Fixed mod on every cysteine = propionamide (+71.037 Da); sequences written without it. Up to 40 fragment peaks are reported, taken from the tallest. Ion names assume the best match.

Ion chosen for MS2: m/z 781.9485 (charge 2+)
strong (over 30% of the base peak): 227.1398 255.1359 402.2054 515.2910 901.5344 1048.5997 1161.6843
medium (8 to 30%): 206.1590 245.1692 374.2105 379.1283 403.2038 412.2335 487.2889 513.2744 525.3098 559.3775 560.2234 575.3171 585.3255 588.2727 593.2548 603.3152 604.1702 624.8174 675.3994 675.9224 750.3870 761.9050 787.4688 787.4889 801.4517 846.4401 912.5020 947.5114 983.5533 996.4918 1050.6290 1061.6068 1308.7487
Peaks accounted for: 559.3775 [y5]; 787.4889 [y7 +DL]; 901.5344 [y8 +N]; 1048.5997 [y9 +F]; 1161.6843 [y10 +L]; 1308.7487 [y11 +F]; 255.1359 [b2 +[+26.0157]-EV]; 402.2054 [b3 +F]; 515.2910 [b4 +L]; 227.1398 [a2]; 374.2105 [a3]; 487.2889 [a4]
Call: [+26.0157]-EVFLFNDLLVVTK (good)
Theoretical neutral mass: 1561.8756 Da; Mass error: +4.4 ppm; Intensity explained: 60%; Bond coverage: 6 of 12; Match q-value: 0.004; Source protein: IQ motif and SEC7 domain-containing protein 2 (IQSEC2, Q5JU85); Residues: 996-1008; Taxon: Homo sapiens; Neutral mass: 1561.882 Da; Order taken from the database: E1-V2, D7-L8, L9-K13

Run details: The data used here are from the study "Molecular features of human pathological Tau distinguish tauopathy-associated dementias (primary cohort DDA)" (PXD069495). Sample: Homo sapiens. The digestion used trypsin. Data were collected on timsTOF Pro.